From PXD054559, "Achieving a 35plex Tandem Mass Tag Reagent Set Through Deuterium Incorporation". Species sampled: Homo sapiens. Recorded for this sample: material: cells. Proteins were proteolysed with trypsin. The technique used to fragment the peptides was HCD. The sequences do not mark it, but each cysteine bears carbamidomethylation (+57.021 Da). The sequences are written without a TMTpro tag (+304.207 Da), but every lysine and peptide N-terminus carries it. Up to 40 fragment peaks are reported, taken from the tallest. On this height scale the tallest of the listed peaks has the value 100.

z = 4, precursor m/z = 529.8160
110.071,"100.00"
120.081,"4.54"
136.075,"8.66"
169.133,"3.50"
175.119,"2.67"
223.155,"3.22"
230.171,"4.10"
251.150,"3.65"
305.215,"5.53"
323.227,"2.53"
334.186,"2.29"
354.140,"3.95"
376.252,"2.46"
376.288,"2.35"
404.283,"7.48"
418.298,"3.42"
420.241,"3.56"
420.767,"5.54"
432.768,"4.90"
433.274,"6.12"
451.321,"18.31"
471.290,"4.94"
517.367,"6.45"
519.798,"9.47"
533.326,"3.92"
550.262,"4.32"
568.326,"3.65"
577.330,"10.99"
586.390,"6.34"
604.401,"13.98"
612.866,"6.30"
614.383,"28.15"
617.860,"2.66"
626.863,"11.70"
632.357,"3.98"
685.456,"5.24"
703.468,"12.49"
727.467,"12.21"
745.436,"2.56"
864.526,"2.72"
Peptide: VLSVHTDPVHLYK, probability 99%
Formula: C86[13C]14H160N20[15N]4O25 | Theoretical neutral mass: 2115.2338 Da | Intensity explained: 85% | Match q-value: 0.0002 | From protein: Ras GTPase-activating-like protein IQGAP3 (IQGAP3, Q86VI3) | Species: Homo sapiens | Residues whose order the peaks leave open: D7-P8
Peak assignments: 110.071 is Imm-H | 614.383 is y2+ | 451.321 is y1+ | 604.401 is b3+ | 703.468 is b4+ | 727.467 is y3+ | 626.863 is b9++ | 577.330 is b8++ | 519.798 is b7-H2O++ | 136.075 is Imm-Y | 404.283 is b1+ | 517.367 is b2+ | 586.390 is b3-H2O+ | 420.767 is b5++ | 305.215 is whole tag | 685.456 is b4-H2O+ | 471.290 is b6++ | 432.768 is y4++ | 354.140 is internal HTD | 568.326 is b8-H2O++ | 251.150 is internal HL | 223.155 is internal HL-CO | 864.526 is y4+ | 617.860 is b9-H2O++ | 376.288 is a1+ | 334.186 is internal PVH